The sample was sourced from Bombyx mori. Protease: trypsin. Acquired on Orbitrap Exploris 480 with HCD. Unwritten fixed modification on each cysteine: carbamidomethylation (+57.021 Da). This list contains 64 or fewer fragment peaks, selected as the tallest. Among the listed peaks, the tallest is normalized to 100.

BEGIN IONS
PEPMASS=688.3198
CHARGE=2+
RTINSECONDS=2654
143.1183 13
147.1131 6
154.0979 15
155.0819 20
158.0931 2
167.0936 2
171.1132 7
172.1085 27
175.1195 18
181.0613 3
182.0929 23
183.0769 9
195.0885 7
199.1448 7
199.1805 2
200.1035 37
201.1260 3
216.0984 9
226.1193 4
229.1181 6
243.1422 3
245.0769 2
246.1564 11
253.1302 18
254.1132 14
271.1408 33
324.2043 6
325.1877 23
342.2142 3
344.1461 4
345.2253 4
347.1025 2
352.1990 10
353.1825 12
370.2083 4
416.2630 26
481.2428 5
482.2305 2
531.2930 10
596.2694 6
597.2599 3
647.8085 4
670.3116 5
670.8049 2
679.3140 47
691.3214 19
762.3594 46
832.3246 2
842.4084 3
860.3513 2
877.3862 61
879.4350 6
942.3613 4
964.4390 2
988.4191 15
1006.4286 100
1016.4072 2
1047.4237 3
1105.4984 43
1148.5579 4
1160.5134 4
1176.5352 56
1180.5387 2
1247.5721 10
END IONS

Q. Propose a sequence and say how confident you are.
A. QAAVEDACDAVAR
P(correct): 99%
Next best: none

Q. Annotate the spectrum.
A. 143.1183 = AV-CO internal, 158.0931 = y1-NH3, 171.1132 = AV internal, 172.1085 = a2, 175.1195 = y1, 182.0929 = b2-H2O, 183.0769 = b2-NH3, 200.1035 = b2, 201.1260 = VE-CO internal, 229.1181 = VE internal, 245.0769 = ED internal, 246.1564 = y2, 253.1302 = b3-H2O, 254.1132 = b3-NH3, 271.1408 = b3, 342.2142 = a4, 344.1461 = VED internal, 345.2253 = y3, 347.1025 = DAC internal, 352.1990 = b4-H2O, 353.1825 = b4-NH3, 370.2083 = b4, 416.2630 = y4, 481.2428 = b5-H2O, 482.2305 = b5-NH3, 531.2930 = y5, 596.2694 = b6-H2O, 679.3140 = p-H2O(2+), 691.3214 = y6, 762.3594 = y7, 860.3513 = y8-NH3, 877.3862 = y8, 942.3613 = b9-H2O, 988.4191 = y9-H2O, 1006.4286 = y9, 1105.4984 = y10, 1176.5352 = y11, 1247.5721 = y12

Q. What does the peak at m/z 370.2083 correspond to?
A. m/z 370.2083 corresponds to b4, i.e. the first 4 residues (QAAV), charge 1+.

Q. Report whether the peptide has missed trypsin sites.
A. None present.

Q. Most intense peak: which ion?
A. At m/z 1006.4286: y9, corresponding to the last 9 residues (EDACDAVAR), charge 1+.

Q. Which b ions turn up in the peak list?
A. b2, b3 and b4.